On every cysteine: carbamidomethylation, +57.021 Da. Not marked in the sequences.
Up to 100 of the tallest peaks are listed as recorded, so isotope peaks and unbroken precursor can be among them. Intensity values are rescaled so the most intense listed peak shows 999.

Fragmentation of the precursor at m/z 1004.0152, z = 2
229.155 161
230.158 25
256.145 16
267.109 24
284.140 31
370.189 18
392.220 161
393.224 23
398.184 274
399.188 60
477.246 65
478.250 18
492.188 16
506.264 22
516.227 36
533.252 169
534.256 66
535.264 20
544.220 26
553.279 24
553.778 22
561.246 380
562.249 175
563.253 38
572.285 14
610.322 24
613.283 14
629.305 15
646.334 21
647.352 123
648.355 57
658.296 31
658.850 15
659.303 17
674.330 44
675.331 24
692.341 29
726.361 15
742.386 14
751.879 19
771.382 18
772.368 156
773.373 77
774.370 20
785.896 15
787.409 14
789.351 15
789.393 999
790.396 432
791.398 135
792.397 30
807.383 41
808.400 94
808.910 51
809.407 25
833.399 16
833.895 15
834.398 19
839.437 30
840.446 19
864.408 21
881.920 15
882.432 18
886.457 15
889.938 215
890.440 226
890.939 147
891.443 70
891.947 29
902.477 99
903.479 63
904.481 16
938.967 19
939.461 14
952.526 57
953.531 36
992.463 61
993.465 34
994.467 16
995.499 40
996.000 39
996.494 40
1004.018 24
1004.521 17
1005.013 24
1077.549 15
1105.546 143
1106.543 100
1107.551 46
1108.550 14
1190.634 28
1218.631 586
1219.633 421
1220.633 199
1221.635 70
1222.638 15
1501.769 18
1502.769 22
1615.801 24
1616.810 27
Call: HEPIGICGQIIPWNYPI
Chance of being right: 99%
PTMs: only the fixed ones
Chemical formula: C94H139N23O24S
Calculated mass: 2006.0084 Da
Mass error: +3.7 ppm
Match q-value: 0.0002
Precursor neutral mass: 2006.016 Da
Specificity: one end was not made by the enzyme
Ions assigned:
mz,ion
229.16,y2
230.16,y2 isotope
256.15,int PW-CO
267.11,b2
284.14,int PW
392.22,y3
393.22,y3 isotope
398.18,int PWN
399.19,int PWN isotope
477.25,b4
478.25,b4 isotope
506.26,y4
553.28,b10²⁺
553.78,b10²⁺ isotope
561.25,int PWNY
562.25,int PWNY isotope
563.25,int PWNY 2nd isotope
647.35,b6
648.36,b6 isotope
658.30,int PWNYP
659.30,int PWNYP isotope
692.34,y5
742.39,b13-H2O²⁺
772.37,y6-NH3
773.37,y6-NH3 isotope
774.37,y6-NH3 2nd isotope
789.39,y6
790.40,y6 isotope
791.40,y6 2nd isotope
792.40,y6 3rd isotope
807.38,b7
808.40,b14²⁺
864.41,b8
889.94,b15²⁺
890.44,b15²⁺ isotope
890.94,b15²⁺ 2nd isotope
891.44,b15²⁺ 3rd isotope
902.48,y7
903.48,y7 isotope
904.48,y7 2nd isotope
992.46,b9
993.47,b9 isotope
994.47,b9 2nd isotope
995.50,precursor-NH3²⁺
996.00,precursor-NH3²⁺ isotope
996.49,precursor-NH3²⁺ 2nd isotope
1004.02,precursor²⁺
1004.52,precursor²⁺ isotope
1077.55,a10
1105.55,b10
1106.54,b10 isotope
1107.55,b10 2nd isotope
1108.55,b10 3rd isotope
1190.63,a11
1218.63,b11
1219.63,b11 isotope
1220.63,b11 2nd isotope
1221.64,b11 3rd isotope
1501.77,b13
1502.77,b13 isotope
1615.80,b14
1616.81,b14 isotope

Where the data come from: The sample analysed here came from Adineta vaga. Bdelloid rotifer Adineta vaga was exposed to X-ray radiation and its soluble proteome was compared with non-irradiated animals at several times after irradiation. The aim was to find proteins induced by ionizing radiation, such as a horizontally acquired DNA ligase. Peptides were produced with trypsin as the protease. The measurements were made on timsTOF Pro.